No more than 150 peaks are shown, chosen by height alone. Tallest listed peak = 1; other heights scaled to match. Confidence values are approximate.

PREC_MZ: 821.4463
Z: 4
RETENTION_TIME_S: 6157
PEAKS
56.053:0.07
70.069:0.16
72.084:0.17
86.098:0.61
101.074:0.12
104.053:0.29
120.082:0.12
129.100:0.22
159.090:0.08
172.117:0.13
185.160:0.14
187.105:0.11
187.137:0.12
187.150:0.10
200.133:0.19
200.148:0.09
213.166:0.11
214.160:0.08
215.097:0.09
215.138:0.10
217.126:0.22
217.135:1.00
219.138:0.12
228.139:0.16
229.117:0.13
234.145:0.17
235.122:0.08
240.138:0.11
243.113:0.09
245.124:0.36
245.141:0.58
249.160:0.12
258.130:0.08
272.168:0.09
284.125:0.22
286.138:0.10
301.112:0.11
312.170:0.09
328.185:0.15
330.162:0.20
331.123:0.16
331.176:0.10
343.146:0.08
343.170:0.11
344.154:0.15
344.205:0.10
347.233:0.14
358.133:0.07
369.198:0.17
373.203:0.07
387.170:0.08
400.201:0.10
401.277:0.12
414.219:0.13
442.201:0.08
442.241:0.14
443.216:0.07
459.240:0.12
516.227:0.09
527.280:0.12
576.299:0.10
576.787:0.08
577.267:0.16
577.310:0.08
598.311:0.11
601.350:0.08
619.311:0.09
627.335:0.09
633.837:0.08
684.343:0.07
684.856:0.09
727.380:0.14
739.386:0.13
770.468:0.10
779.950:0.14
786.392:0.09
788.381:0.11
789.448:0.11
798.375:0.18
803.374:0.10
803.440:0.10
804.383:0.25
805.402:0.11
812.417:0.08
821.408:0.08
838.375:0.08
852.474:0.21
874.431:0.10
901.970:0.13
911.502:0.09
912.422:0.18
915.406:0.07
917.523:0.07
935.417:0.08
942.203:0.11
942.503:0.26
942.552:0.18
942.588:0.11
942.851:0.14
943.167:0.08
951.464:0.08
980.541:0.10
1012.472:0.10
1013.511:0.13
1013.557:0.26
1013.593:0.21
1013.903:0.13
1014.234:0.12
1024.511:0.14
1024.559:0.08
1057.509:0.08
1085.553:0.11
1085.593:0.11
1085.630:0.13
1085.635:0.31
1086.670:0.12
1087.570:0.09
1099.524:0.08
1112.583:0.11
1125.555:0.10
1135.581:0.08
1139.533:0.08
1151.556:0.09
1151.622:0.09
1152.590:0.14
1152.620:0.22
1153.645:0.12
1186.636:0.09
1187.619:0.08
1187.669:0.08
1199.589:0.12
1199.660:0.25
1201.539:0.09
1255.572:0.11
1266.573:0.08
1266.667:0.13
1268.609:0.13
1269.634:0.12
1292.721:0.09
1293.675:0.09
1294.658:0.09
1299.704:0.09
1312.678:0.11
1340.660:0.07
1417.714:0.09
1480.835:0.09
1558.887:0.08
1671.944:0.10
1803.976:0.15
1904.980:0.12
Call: MLVDPNVSRDEIIEITSALTPAKAEEIISK [90%]
Modified residues: none
Chemical formula: C143H244N36O49S
Calculated mass: 3281.7429 Da
Precursor mass error: +4.0 ppm
Backbone bonds with an ion: 10 of 29
Source protein: Glycerol dehydratase (Lreu_1747, A5VMB2)
Location: 91-120
Organism: Limosilactobacillus reuteri
Precursor neutral mass: 3281.756 Da
Stretches of unproven order: M1-L2, P5-E14, T16-T20, P21-A22, A24-I27, S29-K30
Ion assignments: [(217.135, "a2"), (86.098, "imm(L/I)"), (245.141, "b2"), (104.053, "imm(M)"), (1013.557, "y28+++"), (217.126, "y2-NH3"), (942.552, "y26+++ isotope"), (72.084, "imm(V)"), (234.145, "y2"), (70.069, "imm(P)"), (779.950, "y15++"), (347.233, "y3"), (1013.903, "y28+++ isotope"), (1085.630, "y10"), (1014.234, "y28+++ 2nd isotope"), (459.240, "b4"), (942.203, "y26+++"), (789.448, "y7"), (1671.944, "y16"), (344.205, "b3"), (980.541, "y27+++"), (272.168, "int. SAL"), (1558.887, "y15"), (443.216, "int. AEEI"), (917.523, "y8")]

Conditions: The sample: organism: Lactobacillus reuteri; strain: ATCC 23272; material: cell pellet; time: 60 h growth; medium: MRS broth, anaerobic. Protease used: trypsin. Acquisition instrument: TripleTOF 5600.